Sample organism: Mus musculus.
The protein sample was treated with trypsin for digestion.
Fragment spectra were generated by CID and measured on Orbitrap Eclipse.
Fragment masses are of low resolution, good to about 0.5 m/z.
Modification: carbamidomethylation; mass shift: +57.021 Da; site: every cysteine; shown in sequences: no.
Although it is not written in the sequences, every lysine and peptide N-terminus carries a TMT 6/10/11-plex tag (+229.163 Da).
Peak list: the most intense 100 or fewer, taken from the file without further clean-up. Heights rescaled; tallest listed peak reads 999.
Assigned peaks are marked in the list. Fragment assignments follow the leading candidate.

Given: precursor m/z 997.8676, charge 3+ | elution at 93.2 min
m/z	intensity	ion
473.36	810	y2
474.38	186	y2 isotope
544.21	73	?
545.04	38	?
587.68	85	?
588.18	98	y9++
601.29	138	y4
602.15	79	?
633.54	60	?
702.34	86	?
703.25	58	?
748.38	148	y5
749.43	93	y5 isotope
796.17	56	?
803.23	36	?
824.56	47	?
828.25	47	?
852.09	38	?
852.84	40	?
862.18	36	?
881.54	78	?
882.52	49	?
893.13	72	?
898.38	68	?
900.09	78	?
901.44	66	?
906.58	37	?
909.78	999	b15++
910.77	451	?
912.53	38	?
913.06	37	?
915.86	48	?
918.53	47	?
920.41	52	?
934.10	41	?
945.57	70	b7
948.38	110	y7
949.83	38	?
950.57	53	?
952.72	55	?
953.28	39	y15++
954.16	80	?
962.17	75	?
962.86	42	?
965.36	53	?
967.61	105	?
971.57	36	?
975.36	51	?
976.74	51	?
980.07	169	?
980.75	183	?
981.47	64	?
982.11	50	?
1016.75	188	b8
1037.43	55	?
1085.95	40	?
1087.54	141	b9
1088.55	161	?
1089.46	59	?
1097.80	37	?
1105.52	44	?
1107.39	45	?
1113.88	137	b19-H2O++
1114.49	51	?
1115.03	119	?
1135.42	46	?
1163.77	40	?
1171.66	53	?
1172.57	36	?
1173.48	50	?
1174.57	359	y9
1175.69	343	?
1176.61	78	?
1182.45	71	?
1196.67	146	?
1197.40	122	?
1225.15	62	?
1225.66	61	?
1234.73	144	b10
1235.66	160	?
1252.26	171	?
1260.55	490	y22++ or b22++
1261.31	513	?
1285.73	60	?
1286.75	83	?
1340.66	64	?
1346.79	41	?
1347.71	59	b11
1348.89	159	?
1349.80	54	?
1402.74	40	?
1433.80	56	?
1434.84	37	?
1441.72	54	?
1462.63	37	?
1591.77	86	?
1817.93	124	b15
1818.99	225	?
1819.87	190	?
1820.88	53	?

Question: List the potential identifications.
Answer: ELAAEMAAAFLNENLPESIFGAPK, 99%

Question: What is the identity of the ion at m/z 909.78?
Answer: Ion b15++ is the peak at m/z 909.78: the first 15 residues (ELAAEMAAAFLNENL), charge 2+.

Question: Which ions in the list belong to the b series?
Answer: b7, b8, b9, b10, b11 and b15.